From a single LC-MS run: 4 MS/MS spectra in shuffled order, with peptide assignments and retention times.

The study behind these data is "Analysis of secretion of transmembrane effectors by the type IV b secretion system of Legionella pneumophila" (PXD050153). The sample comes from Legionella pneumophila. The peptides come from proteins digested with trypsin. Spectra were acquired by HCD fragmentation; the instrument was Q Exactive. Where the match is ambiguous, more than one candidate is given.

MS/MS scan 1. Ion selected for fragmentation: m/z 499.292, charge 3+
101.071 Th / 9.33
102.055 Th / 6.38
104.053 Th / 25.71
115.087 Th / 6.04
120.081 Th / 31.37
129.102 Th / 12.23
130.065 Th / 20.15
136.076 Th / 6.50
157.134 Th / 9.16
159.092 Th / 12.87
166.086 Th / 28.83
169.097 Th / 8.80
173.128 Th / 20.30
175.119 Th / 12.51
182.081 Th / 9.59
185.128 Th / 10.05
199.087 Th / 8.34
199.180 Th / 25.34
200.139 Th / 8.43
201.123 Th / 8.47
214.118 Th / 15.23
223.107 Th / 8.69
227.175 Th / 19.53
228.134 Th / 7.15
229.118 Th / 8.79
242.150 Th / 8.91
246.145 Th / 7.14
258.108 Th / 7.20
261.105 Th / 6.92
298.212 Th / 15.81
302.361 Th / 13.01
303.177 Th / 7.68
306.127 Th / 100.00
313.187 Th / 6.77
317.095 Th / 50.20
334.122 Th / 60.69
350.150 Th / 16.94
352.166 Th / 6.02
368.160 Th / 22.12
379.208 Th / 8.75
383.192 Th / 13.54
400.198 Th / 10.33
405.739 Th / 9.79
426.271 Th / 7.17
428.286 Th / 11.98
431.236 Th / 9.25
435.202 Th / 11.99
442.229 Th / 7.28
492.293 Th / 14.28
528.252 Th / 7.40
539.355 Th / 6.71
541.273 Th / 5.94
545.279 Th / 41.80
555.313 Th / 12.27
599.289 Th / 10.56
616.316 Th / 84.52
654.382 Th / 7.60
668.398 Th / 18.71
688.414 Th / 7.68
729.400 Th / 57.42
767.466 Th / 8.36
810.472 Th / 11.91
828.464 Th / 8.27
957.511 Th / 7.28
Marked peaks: 616.316 = y5 | 729.400 = y6 | 545.279 = y4 | 199.180 = a2 | 227.175 = b2 | 668.398 = b6 | 298.212 = b3 | 175.119 = y1 | 599.289 = y5-NH3 | 101.071 = Q immonium | 431.236 = y3 | 767.466 = b7 | 828.464 = y7 | 303.177 = y2 | 528.252 = y4-NH3 | 442.229 = int. ALQE | 957.511 = y8 | 426.271 = int. LALQ | 313.187 = int. ALQ | 539.355 = b5 | 102.055 = E immonium
Candidates, best first:
* ILALQEVIANQQR, probability 99%
RT (min): 37.1

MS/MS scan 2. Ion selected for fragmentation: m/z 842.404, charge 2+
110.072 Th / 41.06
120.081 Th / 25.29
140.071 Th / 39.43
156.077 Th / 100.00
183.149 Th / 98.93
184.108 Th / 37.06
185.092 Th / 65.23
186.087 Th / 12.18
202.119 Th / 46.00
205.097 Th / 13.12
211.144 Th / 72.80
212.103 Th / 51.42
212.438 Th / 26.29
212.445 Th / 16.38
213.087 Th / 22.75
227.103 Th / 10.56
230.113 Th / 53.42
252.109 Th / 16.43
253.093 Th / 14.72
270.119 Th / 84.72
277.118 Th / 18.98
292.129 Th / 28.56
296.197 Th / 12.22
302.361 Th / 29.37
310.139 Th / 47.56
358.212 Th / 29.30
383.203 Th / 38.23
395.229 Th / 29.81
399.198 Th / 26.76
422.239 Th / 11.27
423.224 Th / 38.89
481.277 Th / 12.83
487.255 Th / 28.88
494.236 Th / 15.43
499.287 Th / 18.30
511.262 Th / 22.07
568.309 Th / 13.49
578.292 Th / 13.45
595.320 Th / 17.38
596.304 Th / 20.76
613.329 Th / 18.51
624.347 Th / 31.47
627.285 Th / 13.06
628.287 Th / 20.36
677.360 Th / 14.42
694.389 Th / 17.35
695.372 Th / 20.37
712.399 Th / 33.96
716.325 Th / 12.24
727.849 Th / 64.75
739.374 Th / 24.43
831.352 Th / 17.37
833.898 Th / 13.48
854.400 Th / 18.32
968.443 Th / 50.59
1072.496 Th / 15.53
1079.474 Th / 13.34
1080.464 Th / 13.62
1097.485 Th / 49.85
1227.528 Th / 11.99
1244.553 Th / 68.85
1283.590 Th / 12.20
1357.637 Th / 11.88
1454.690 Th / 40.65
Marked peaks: 156.077 = y1 | 183.149 = int. PL-CO | 270.119 = y2 | 211.144 = int. PL | 1244.553 = y10 | 727.849 = y12++ | 230.113 = b2 | 212.103 = b2-H2O | 968.443 = y8 | 1097.485 = y9 | 310.139 = b3-NH3 | 202.119 = a2 | 110.072 = H immonium | 1454.690 = y12 | 423.224 = b4-NH3 | 383.203 = y3 | 624.347 = y5 | 358.212 = int. PLF | 487.255 = int. PLFE | 120.081 = F immonium | 739.374 = y6 | 213.087 = b2-NH3 | 511.262 = y4 | 277.118 = int. FE | 854.400 = y7 | 252.109 = y2-H2O | 494.236 = y4-NH3 | 253.093 = y2-NH3 | 1080.464 = y9-NH3 | 1079.474 = y9-H2O | 716.325 = int. PLFEND | 1283.590 = b11-H2O | 1227.528 = y10-NH3 | 1357.637 = y11 | 422.239 = b4-H2O
Candidates, best first:
* QTPLFENDDLQINH, probability 99%
RT (min): 32.9

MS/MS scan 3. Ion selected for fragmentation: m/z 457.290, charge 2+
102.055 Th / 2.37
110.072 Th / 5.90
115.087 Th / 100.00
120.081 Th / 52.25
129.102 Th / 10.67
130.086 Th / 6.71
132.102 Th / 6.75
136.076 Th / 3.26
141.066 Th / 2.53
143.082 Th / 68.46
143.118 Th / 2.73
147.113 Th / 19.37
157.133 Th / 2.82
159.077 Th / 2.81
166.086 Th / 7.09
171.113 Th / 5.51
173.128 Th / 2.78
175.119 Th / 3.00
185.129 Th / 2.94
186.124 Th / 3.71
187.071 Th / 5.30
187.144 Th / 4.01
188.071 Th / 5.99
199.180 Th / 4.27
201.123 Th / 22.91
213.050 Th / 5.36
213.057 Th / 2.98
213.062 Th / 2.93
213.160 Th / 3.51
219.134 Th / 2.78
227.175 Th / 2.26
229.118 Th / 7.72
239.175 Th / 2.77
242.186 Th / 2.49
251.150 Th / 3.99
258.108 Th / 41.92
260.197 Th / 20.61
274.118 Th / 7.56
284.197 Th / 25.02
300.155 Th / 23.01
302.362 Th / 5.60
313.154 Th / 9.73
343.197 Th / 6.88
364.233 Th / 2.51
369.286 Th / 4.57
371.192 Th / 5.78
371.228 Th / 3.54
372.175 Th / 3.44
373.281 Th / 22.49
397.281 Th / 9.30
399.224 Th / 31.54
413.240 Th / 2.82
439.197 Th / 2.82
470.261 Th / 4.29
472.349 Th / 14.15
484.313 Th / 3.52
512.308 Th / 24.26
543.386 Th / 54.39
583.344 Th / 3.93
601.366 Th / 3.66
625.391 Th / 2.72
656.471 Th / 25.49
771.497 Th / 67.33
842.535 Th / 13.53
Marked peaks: 115.087 = a2 | 143.082 = b2 | 771.497 = y7 | 543.386 = y5 | 258.108 = b3 | 399.224 = int. DIAV | 656.471 = y6 | 284.197 = int. IAV | 300.155 = int. ADI | 201.123 = int. DI-CO | 373.281 = y3 | 260.197 = y2 | 147.113 = y1 | 472.349 = y4 | 842.535 = y8 | 129.102 = y1-H2O | 397.281 = int. IAVL | 229.118 = int. DI | 343.197 = a4 | 130.086 = y1-NH3 | 371.192 = b4 | 171.113 = int. AV | 187.071 = int. AD | 199.180 = int. LI-CO | 213.160 = int. VL | 185.129 = int. IA | 157.133 = int. IA-CO | 159.077 = int. AD-CO | 143.118 = int. AV-CO | 242.186 = y2-H2O | 227.175 = int. LI
Candidates, best first:
* AADIAVLIK, probability 99%
RT (min): 30.8

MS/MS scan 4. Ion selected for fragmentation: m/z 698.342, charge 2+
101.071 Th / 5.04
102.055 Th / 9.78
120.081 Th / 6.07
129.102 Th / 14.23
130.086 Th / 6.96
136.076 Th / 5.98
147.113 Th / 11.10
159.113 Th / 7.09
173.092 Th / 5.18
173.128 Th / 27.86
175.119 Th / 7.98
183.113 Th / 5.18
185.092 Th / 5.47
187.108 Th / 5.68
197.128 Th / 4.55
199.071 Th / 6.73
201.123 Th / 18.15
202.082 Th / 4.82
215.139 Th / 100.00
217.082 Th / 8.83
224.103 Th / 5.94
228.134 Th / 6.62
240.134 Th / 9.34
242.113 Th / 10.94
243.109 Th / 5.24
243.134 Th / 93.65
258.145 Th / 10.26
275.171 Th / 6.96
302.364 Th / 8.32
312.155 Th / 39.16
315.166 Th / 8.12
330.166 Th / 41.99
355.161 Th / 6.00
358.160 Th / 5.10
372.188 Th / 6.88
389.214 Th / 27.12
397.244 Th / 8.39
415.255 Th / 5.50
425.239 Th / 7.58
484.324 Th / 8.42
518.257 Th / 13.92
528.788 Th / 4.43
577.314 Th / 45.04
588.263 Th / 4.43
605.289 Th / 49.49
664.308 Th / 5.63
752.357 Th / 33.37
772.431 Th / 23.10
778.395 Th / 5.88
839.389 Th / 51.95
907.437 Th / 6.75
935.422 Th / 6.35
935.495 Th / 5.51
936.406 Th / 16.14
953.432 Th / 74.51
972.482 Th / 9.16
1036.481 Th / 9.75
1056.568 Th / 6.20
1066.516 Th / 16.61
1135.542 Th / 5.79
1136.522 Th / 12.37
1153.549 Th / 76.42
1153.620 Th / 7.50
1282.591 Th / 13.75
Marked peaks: 215.139 = a2 | 243.134 = b2 | 1153.549 = y10 | 953.432 = y8 | 839.389 = y7 | 605.289 = y5 | 330.166 = b3 | 312.155 = b3-H2O | 752.357 = y6 | 173.128 = int. SL-CO | 389.214 = y3 | 201.123 = int. SL | 1066.516 = y9 | 936.406 = y8-NH3 | 129.102 = y1-H2O | 518.257 = y4 | 1282.591 = y11 | 1136.522 = y10-NH3 | 147.113 = y1 | 258.145 = y2-NH3 | 102.055 = E immonium | 217.082 = int. ES | 315.166 = int. SLN | 425.239 = b4-H2O | 275.171 = y2 | 130.086 = y1-NH3 | 372.188 = y3-NH3 | 199.071 = int. ES-H2O | 228.134 = int. LN | 935.422 = y8-H2O | 120.081 = F immonium | 1135.542 = y10-H2O | 243.109 = int. NQ | 183.113 = int. SL-H2O | 101.071 = Q immonium | 202.082 = int. NS | 588.263 = y5-NH3
Candidates, best first:
* IESLNSFSENQK, probability 99%
RT (min): 21.2